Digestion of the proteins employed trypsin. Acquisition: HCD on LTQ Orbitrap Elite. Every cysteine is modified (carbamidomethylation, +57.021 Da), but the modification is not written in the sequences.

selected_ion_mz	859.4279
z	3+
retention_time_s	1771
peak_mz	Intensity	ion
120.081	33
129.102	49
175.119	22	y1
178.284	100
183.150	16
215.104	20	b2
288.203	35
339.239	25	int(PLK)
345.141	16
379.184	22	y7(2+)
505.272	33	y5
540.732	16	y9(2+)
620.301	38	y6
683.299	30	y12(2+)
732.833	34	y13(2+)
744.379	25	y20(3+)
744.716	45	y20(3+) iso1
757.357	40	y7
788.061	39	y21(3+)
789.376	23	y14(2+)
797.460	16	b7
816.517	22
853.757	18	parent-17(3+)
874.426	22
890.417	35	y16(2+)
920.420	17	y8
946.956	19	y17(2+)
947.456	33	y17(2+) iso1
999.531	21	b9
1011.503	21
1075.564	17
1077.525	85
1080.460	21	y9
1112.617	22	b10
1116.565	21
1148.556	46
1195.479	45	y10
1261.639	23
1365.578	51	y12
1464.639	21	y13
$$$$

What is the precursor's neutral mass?
Mass (neutral) 2575.262 Da, computed as (m/z − 1.00728) × 3.

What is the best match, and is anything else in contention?
VDMPLKLAMIVGIDCYHDTTAGR
ID confidence: 0.99